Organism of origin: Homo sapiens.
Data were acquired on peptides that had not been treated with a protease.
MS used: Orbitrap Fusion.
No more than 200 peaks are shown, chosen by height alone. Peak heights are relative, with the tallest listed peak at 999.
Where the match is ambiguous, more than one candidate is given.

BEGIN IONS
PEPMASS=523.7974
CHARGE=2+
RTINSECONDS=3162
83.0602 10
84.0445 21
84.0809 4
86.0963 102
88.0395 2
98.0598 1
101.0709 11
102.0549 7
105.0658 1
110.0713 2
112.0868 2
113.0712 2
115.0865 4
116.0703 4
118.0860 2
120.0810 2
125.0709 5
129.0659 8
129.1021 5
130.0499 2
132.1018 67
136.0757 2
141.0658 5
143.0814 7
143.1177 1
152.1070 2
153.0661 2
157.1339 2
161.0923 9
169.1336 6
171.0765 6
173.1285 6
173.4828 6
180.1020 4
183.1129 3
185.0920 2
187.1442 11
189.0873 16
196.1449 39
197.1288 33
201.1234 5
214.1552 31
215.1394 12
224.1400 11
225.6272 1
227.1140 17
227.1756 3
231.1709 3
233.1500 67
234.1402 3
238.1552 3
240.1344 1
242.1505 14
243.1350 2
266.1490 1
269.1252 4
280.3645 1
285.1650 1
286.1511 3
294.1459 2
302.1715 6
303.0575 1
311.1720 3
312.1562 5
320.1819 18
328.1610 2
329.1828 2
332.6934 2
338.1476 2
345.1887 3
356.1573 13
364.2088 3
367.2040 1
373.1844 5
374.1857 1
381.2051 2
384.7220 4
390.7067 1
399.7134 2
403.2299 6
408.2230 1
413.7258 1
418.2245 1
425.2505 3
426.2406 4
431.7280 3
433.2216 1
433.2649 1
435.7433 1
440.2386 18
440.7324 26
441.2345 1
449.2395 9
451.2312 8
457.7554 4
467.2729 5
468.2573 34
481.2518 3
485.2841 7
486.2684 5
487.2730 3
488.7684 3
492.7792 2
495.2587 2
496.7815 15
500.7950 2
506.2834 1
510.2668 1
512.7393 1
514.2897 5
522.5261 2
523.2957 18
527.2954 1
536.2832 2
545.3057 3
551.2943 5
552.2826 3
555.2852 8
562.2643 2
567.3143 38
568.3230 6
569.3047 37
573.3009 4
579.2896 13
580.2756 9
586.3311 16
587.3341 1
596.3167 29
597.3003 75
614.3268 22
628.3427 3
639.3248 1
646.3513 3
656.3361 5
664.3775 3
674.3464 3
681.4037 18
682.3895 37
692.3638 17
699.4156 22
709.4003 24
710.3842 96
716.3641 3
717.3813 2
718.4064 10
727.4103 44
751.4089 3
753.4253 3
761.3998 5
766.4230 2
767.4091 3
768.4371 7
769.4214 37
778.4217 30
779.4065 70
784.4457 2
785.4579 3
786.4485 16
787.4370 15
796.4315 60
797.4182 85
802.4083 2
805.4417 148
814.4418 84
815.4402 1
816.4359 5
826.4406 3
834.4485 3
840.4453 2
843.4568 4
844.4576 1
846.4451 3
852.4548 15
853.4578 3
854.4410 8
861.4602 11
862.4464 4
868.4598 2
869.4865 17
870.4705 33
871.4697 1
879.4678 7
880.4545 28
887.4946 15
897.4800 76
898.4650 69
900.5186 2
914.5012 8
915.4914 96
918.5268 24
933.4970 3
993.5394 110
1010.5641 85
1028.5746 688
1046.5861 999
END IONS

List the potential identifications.
QLSRELSTL
Probability: 0.99

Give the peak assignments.
m/z 84.0445: imm. E-H2O
m/z 86.0963: imm. L/I
m/z 101.0709: a1
m/z 102.0549: imm. E
m/z 112.0868: imm. R-NH3
m/z 132.1018: y1
m/z 214.1552: a2
m/z 215.1394: y2-H2O
m/z 224.1400: b2-H2O
m/z 233.1500: y2
m/z 234.1402: b4-H2O^2
m/z 242.1505: b2
m/z 302.1715: y3-H2O
m/z 311.1720: b3-H2O
m/z 312.1562: b3-NH3
m/z 320.1819: y3
m/z 329.1828: b3
m/z 364.2088: b6^2
m/z 373.1844: SRE internal
m/z 374.1857: SRE internal isotope
m/z 433.2649: y4
m/z 449.2395: b8-H2O^2
m/z 467.2729: b4-H2O
m/z 468.2573: b4-NH3
m/z 485.2841: b4
m/z 486.2684: LSRE internal
m/z 487.2730: LSRE internal isotope
m/z 586.3311: a5
m/z 587.3341: a5 isotope
m/z 596.3167: b5-H2O
m/z 597.3003: b5-NH3
m/z 614.3268: b5
m/z 699.4156: a6
m/z 709.4003: b6-H2O
m/z 710.3842: b6-NH3
m/z 718.4064: y6
m/z 727.4103: b6
m/z 786.4485: a7
m/z 787.4370: y7-H2O
m/z 796.4315: b7-H2O
m/z 797.4182: b7-NH3
m/z 805.4417: y7
m/z 814.4418: b7
m/z 815.4402: b7 isotope
m/z 887.4946: a8
m/z 897.4800: b8-H2O
m/z 898.4650: b8-NH3
m/z 900.5186: y8-H2O
m/z 915.4914: b8
m/z 918.5268: y8
m/z 1046.5861: precursor